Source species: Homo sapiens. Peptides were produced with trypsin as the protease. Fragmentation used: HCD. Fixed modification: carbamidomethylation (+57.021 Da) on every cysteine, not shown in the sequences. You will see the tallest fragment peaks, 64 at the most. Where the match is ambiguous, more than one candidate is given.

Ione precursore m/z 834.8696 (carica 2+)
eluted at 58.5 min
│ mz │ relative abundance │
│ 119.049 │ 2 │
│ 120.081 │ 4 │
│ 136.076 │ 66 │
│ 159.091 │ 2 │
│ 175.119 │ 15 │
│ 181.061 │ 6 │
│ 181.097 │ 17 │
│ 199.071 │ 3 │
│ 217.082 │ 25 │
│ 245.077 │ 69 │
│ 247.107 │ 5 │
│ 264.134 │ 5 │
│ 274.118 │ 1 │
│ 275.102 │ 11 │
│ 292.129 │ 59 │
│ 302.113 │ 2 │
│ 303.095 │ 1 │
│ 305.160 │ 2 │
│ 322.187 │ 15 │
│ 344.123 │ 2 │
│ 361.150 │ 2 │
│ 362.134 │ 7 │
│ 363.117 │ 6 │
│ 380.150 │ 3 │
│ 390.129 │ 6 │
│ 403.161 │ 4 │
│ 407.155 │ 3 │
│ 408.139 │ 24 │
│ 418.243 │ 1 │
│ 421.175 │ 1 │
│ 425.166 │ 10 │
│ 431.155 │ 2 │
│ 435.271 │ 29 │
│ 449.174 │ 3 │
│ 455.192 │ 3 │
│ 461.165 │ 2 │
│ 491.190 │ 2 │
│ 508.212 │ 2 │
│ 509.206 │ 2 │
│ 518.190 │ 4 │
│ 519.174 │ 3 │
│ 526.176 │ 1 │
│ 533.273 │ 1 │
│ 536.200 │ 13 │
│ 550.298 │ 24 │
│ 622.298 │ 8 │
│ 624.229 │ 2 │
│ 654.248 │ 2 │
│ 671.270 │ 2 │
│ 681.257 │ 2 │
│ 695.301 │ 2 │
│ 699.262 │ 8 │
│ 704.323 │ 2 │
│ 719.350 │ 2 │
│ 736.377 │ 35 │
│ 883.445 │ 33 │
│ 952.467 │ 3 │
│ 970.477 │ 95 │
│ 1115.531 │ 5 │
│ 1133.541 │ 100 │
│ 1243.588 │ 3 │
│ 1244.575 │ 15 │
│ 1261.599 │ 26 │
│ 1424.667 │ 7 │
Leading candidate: DEYQYSFWDLFR [0.99]
Modified residues: none | Chemical formula: C80H101N17O23 | Theoretical neutral mass: 1667.7256 Da | Share of listed intensity explained: 87% | Cleavages seen: 10 of 11 | Protein's organism: Homo sapiens
Peak labels: immonium F at 120.081, immonium Y at 136.076, immonium W at 159.091, y1 at 175.119, a2 at 217.082, b2 at 245.077, int. YQ-28 at 264.134, int. WD-28 at 274.118, int. YQ at 292.129, int. WD at 302.113, y2-17 at 305.160, y2 at 322.187, b3-18 at 390.129, b3 at 408.139, y3-17 at 418.243, y3 at 435.271, int. YQY at 455.192, b4-18 at 518.190, b4-17 at 519.174, y4-17 at 533.273, b4 at 536.200, y4 at 550.298, y9-18^2 at 622.298, a5 at 671.270, b5-18 at 681.257, b5 at 699.262, y10-17^2 at 704.323, y5-17 at 719.350, y5 at 736.377, y6 at 883.445, y7-18 at 952.467, y7 at 970.477, y8-18 at 1115.531, y8 at 1133.541, y9-18 at 1243.588, y9-17 at 1244.575, y9 at 1261.599, y10 at 1424.667